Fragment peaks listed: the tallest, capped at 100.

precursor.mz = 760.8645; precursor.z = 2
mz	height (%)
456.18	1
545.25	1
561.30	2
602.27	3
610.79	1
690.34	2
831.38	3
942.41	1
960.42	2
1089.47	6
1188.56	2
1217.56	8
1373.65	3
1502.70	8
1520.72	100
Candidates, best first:
1) FGVKEETQGPDGEK, 0.99
Intensity explained: 91%; Observed mass: 1519.714 Da; Residues whose order the peaks leave open: G2-V3, T7-Q8, P10-K14
Annotated peaks: 545.25 [y5], 602.27 [y6], 831.38 [y8], 960.42 [y9], 1089.47 [y10], 1217.56 [y11], 1373.65 [y13], 561.30 [b5], 690.34 [b6], 942.41 [y9-H2O], 1520.72 [precursor]

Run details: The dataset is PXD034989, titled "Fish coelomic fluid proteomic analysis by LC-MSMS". The digestion used trypsin. Mass spectrometer used: timsTOF Pro.